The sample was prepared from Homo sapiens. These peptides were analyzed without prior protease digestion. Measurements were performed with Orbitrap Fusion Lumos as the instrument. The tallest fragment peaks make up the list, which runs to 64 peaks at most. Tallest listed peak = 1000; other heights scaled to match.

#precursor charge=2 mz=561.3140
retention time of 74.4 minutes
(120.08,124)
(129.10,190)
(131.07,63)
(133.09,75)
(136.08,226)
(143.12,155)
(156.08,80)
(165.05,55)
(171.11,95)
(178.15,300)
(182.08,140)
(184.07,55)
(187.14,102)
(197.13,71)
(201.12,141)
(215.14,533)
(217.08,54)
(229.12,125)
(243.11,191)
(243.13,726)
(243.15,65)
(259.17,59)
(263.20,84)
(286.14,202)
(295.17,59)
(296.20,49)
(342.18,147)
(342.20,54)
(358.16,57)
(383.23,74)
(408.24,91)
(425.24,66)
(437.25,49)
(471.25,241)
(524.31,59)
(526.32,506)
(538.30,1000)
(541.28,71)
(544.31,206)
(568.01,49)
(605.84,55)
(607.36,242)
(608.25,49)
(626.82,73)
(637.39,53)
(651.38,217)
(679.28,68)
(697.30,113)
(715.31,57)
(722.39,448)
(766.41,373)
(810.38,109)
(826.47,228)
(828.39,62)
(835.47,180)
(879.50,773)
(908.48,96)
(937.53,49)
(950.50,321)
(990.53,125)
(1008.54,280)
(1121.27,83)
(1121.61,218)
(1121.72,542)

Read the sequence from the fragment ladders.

The precursor at m/z 561.3140, charge 2+, has a neutral mass of 1120.613 Da.

y series, C-terminal end first, starting from the mass of water plus a proton (19.018):
y1 156.08: +137.06 = H
y2 243.11: +87.03 = S
y3 342.18: +99.07 = V
y5 538.30: +196.12 = a gap that could be P + V
y6 651.38: +113.08 = L/I
y7 766.41: +115.03 = D
y8 879.50: +113.09 = L/I
y9 1008.54: +129.04 = E
What is left from the last y ion to MH+: 113.08 = L/I

With a proton (1.007) as the starting point, the b ladder from the N-terminus reads:
b2 243.13: +242.12 = a gap that could be E + L/I, or K + N
b4 471.25: +228.12 = a gap that could be D + L/I, or E + V

What the steps support is LELDL[196.12 Da]VSH; they leave the rest open. Each L may be isoleucine.

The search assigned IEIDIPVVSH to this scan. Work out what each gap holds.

The gap of 196.12 is PV, calculated 196.121.
Whole peptide: calculated 1120.613 Da, measured 1120.613.

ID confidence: 99%
Labelled peaks:
  156.08 y1
  197.13 int. PV
  201.12 int. ID-CO
  215.14 a2
  229.12 int. ID
  243.11 y2
  243.13 b2
  296.20 int. PVV
  342.18 y3
  342.20 int. IDI
  358.16 int. EID
  383.23 int. PVVS
  425.24 int. DIPV
  471.25 b4
  538.30 y5
  651.38 y6
  766.41 y7
  879.50 y8
  990.53 y9-H2O
  1008.54 y9